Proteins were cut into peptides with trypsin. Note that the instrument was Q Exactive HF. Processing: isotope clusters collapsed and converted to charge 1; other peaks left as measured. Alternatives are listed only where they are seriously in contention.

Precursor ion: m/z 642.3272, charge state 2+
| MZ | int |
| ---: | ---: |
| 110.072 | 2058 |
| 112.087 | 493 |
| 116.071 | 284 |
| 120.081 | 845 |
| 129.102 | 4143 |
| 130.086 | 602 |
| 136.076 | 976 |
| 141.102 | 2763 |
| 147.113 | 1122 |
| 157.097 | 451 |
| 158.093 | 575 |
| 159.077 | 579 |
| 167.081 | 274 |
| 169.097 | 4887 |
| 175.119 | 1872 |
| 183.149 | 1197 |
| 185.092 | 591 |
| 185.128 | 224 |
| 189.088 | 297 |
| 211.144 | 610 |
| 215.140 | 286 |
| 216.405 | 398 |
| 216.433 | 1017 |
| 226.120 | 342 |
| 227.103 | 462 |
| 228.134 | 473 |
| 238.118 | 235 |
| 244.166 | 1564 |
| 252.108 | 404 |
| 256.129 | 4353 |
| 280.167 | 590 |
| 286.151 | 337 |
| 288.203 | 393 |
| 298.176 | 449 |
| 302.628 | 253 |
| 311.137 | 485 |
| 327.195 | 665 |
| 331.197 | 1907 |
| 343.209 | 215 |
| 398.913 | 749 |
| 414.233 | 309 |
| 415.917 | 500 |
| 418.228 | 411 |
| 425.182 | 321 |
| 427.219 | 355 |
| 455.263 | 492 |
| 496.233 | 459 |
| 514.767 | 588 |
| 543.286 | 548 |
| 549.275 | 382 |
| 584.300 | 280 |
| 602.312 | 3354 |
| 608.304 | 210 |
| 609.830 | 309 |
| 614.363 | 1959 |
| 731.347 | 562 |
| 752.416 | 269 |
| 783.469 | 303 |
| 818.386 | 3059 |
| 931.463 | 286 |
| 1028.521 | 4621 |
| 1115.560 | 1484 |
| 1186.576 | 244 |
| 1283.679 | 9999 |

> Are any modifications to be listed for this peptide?
No, nothing to report.

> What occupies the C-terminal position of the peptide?
K, that is, lysine.

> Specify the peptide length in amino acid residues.
13 residues long.

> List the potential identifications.
PASPISEPSSPSK [0.99]

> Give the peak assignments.
129.102 → y1-H2O
130.086 → y1-NH3
141.102 → a2
147.113 → y1
157.097 → int(SP-CO)
159.077 → int(AS)
167.081 → int(SP-H2O)
169.097 → b2
183.149 → int(PI-CO)
185.092 → int(SP)
211.144 → int(PI)
227.103 → int(EP)
228.134 → a3
238.118 → b3-H2O
256.129 → b3
280.167 → int(SPI-H2O)
298.176 → int(SPI)
331.197 → y3
418.228 → y4
427.219 → int(PISE)
514.767 → y10²⁺
549.275 → y11-H2O²⁺
584.300 → y6-H2O
602.312 → y6
731.347 → y7
818.386 → y8
931.463 → y9
1028.521 → y10
1115.560 → y11
1186.576 → y12